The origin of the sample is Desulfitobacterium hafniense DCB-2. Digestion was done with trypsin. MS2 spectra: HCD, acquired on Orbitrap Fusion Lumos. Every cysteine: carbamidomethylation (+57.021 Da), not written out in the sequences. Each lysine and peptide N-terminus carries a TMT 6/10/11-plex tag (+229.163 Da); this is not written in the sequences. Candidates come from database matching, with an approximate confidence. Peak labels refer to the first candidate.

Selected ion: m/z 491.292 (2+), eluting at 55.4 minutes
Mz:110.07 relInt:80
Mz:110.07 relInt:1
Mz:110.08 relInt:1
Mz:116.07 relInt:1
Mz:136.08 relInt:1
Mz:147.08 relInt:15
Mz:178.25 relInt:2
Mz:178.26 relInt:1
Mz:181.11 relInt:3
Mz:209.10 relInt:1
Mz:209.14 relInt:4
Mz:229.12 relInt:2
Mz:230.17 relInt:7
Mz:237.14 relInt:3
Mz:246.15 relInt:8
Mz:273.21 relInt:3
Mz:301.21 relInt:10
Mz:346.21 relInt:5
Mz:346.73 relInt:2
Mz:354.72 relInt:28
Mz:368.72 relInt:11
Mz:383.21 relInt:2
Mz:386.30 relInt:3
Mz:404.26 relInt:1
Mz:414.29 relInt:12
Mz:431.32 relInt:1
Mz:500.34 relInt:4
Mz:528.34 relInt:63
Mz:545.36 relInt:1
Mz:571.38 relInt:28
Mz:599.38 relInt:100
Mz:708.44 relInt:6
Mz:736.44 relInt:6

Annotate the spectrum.
imm(H) = 110.07, y1 = 147.08, AH-CO internal = 181.11, AH internal = 209.10, HV-CO internal = 209.14, y2-NH3 = 229.12, tag ion = 230.17, HV internal = 237.14, y2 = 246.15, a1 = 273.21, b1 = 301.21, b5++ = 368.72, y3 = 383.21, a2 = 386.30, b2 = 414.29, a3 = 500.34, b3 = 528.34, a4 = 571.38, b4 = 599.38, a5 = 708.44, b5 = 736.44

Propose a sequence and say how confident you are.
AINAHVQ
Reliability: near certain, 99%

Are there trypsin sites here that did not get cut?
The peptide contains none.